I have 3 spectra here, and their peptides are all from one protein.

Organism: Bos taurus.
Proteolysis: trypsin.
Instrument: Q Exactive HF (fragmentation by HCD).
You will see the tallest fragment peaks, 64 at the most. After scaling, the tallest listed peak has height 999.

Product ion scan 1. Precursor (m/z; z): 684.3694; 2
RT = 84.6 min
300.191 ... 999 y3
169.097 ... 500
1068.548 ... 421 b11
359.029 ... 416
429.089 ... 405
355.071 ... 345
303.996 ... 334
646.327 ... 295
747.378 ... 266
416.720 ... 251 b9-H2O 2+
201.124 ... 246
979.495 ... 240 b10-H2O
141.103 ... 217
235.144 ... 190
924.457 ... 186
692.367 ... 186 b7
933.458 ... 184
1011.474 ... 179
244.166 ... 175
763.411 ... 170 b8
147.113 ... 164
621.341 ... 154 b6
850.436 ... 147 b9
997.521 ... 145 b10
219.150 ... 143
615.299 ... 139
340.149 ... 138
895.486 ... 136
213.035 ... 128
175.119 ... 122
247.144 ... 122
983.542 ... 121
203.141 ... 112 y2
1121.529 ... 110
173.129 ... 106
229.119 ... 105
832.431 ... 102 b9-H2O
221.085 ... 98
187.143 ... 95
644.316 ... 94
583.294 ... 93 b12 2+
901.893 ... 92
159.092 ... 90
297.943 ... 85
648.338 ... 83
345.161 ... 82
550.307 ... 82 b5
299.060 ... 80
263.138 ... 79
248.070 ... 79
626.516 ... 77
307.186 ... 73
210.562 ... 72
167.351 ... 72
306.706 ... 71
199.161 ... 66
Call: HEIVAAAASFAPAL
Match probability: 99%

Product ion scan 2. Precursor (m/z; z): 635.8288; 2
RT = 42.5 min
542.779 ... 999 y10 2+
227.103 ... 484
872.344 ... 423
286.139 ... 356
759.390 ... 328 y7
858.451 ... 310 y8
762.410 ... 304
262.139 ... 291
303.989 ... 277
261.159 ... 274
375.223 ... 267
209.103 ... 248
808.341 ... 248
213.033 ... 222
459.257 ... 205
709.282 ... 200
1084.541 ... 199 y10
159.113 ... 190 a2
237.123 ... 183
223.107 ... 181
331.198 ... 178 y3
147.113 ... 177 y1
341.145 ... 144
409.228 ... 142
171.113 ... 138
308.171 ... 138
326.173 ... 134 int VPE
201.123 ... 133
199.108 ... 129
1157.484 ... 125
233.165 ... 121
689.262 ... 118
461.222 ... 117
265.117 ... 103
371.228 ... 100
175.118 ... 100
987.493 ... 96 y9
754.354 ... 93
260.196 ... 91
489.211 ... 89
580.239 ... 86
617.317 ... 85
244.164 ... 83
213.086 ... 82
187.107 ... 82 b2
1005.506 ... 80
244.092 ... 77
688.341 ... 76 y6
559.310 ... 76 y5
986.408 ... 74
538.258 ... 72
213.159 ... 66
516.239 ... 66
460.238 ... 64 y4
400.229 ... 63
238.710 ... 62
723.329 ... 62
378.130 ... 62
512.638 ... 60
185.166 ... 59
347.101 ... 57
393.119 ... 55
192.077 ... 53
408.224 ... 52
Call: SVPEVAEVEPSK
Match probability: 99%

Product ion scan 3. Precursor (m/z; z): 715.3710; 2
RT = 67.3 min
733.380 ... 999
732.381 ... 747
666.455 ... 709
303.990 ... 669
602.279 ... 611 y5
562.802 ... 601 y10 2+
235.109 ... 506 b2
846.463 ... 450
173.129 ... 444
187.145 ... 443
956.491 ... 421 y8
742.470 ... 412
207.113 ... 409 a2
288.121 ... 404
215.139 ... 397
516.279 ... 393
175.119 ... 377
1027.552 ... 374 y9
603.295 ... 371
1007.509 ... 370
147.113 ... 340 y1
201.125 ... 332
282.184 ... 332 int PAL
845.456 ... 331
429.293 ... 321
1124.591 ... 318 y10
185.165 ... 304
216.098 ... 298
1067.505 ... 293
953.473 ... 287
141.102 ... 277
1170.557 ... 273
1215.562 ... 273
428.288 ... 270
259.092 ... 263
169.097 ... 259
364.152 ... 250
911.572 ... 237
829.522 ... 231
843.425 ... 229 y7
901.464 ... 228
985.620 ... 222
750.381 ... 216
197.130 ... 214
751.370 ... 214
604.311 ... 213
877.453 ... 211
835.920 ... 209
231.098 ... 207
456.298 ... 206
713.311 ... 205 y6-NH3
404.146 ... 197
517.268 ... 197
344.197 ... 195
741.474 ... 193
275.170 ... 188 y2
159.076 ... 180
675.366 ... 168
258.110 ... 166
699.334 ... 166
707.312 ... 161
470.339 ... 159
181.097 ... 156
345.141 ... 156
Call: SFAPALLQPDDQK
Match probability: 99%

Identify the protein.
Microtubule-associated protein (MAP2, F1MEW3).